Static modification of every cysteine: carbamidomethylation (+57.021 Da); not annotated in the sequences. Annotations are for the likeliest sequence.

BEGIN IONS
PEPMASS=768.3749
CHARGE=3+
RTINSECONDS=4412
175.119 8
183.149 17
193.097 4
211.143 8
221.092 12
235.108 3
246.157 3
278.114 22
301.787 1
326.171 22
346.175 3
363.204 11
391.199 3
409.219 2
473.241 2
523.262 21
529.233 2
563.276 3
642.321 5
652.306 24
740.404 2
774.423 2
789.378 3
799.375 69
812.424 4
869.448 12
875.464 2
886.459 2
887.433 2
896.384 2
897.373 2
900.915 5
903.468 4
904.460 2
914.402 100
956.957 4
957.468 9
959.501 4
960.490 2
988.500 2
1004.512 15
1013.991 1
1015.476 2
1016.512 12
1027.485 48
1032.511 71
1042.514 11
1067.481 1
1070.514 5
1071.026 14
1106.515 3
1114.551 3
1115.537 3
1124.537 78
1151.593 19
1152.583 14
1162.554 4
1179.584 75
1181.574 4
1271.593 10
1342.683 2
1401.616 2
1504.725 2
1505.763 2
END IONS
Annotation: 914.402 (y7) | 1124.537 (y9) | 1179.584 (b10) | 1032.511 (b9) | 799.375 (y6) | 1027.485 (y8) | 652.306 (y5) | 278.114 (b3) | 326.171 (int PLD) | 523.262 (y4) | 183.149 (int PL-CO) | 1004.512 (y16-H2O++) | 221.092 (b2) | 363.204 (a4) | 1271.593 (y10) | 175.119 (y1) | 211.143 (int PL) | 1070.514 (y18++) | 903.468 (b8) | 193.097 (a2) | 956.957 (y15++) | 1162.554 (b10-NH3) | 391.199 (b4) | 235.108 (int YA) | 246.157 (y2) | 1106.515 (y9-H2O) | 409.219 (y3) | 529.233 (int NREE) | 774.423 (b7) | 1015.476 (b9-NH3) | 897.373 (y7-NH3) | 473.241 (int FPLD) | 896.384 (y7-H2O)
Possible peptides:
#1 YGGLLNREEFPLDFENYAR - 99%
Modified residues: none
Formula: C105H151N27O32
Calculated mass: 2302.1018 Da
Precursor mass error: +0.4 ppm
Taxon: Sordaria macrospora

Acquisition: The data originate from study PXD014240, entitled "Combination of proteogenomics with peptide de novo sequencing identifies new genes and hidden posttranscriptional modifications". Species: Sordaria macrospora. Experimental condition: strain: R19027 (wild type); genotype: wild type; genome: PRJNA391581; material: mycelium; time: 7 days; medium: BMM liquid medium; method: trypsin digestion, pH 8. Protease for the digest: trypsin.